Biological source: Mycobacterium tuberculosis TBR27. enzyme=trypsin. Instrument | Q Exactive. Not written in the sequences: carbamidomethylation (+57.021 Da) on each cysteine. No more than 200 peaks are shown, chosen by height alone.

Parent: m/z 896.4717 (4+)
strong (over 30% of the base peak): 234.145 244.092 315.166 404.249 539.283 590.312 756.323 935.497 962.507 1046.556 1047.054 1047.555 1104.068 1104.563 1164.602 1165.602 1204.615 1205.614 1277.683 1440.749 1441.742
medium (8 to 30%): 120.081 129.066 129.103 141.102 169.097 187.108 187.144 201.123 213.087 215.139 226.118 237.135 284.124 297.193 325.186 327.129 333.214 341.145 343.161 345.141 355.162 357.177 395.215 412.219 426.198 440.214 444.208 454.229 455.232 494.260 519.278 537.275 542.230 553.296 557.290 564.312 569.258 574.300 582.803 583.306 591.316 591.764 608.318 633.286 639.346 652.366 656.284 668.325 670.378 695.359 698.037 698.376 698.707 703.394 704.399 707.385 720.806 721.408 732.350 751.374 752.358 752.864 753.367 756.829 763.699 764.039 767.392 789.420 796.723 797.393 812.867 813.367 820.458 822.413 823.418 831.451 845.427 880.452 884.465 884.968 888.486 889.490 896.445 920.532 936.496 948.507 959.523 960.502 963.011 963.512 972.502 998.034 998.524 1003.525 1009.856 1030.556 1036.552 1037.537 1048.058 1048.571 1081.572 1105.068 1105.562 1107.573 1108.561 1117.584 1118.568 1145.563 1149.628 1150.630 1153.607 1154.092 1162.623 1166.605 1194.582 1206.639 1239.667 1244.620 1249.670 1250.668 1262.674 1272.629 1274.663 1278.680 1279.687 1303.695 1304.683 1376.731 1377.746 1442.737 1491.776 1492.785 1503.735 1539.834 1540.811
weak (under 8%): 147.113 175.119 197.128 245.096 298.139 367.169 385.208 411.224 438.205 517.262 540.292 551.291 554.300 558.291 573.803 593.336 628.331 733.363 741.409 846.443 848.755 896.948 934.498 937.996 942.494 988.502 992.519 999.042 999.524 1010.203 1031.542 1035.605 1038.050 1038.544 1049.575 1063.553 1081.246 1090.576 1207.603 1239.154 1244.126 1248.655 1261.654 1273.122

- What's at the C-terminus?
  K = lysine.

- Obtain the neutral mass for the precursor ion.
  A neutral mass of 3581.858 Da follows from (m/z − 1.00728) × 4.

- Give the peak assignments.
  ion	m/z
y(1) +K	147.113
y(2) +S	234.145
y(3) +V	333.214
y(4) +A	404.249
y(5) +D	519.278
y(6) +A	590.312
y(7) +L	703.394
y(8) +Q	831.451
y(9) +Q	959.523
y(10) +A	1030.556
y(11) +S	1117.584
y(12) +S	1204.615
y(13) +V	1303.695
y(14) +H	1440.749
y(15) +V	1539.834
y(17)++ +EV	884.465
y(19)++ +GV	962.507
y(20)++ +A	998.034
y(21)++ +P	1046.556
y(21)+++	698.037
y(22)++ +D	1104.068
y(23)++ +V	1153.607
b(2) +GA	129.066
b(3) +D	244.092
b(4) +V	343.161
b(5) +T	444.208
b(6) +L	557.290
b(7) +I	670.378
b(8) +A	741.409
b(10) +GH	935.497
b(11) +T	1036.552
b(12) +A	1107.573
b(13) +G	1164.602
b(13)++	582.803
b(14) +L	1277.683
b(14)++	639.346
b(15) +V	1376.731
b(16) +D	1491.776
y(1)-H2O	129.103
y(9)-NH3	942.494
y(21)-H2O++	1037.537
b(5)-H2O	426.198
b(6)-H2O	539.283
b(13)-H2O++	573.803
a(4)	315.166
internal-PA-CO	141.102
internal-PA	169.097
internal-VS	187.108
internal-TL-CO	187.144
internal-TL-H2O	197.128
internal-VT	201.123
internal-DP	213.087
internal-TL	215.139
internal-PAG	226.118
internal-VH	237.135
internal-DPA	284.124
internal-PAGV	325.186
internal-DPAG	341.145
internal-AGVE	357.177
internal-AGHT	367.169
internal-GLVD	385.208
internal-PAGVE	454.229
internal-PAGVEV	553.296
b(3) iso1	245.096
internal-PAGVE iso1	455.232
b(6)-H2O iso1	540.292
internal-PAGVEV iso1	554.300
b(6) iso1	558.291
b(13)++ iso1	583.306
y(6) iso1	591.316
y(21)+++ iso1	698.376
y(21)+++ iso2	698.707
y(7) iso1	704.399
y(17)++ iso1	884.968
b(10) iso1	936.496
y(19)++ iso1	963.011
y(19)++ iso2	963.512
y(20)++ iso1	998.524
y(20)++ iso2	999.042
y(21)-H2O++ iso1	1038.050
y(21)-H2O++ iso2	1038.544
y(21)++ iso1	1047.054
y(21)++ iso2	1047.555
y(21)++ iso3	1048.058
y(22)++ iso1	1104.563
y(22)++ iso2	1105.068
y(22)++ iso3	1105.562
b(12) iso1	1108.561
y(23)++ iso1	1154.092
b(13) iso1	1165.602
b(13) iso2	1166.605
y(12) iso1	1205.614
b(14) iso1	1278.680
b(14) iso2	1279.687
y(13) iso1	1304.683
b(15) iso1	1377.746
y(14) iso1	1441.742
y(14) iso2	1442.737
b(16) iso1	1492.785

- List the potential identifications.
  GADVTLIAGHTAGLVDPAGVEVVHVSSAQQLADAVSK
Reliability: 99%
Other contenders: none in contention

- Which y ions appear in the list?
  y1, y2, y3, y4, y5, y6, y7, y8, y9, y10, y11, y12, y13, y14, y15, y17, y19, y20, y21, y22 and y23.

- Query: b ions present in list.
  b2, b3, b4, b5, b6, b7, b8, b10, b11, b12, b13, b14, b15 and b16.

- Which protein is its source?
  Coenzyme A biosynthesis bifunctional protein CoaBC (coaBC, P9WNZ1), residues 233 to 269.

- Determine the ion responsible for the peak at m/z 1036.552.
  m/z 1036.552, ion b(11), the first 11 residues (GADVTLIAGHT), charge 1+.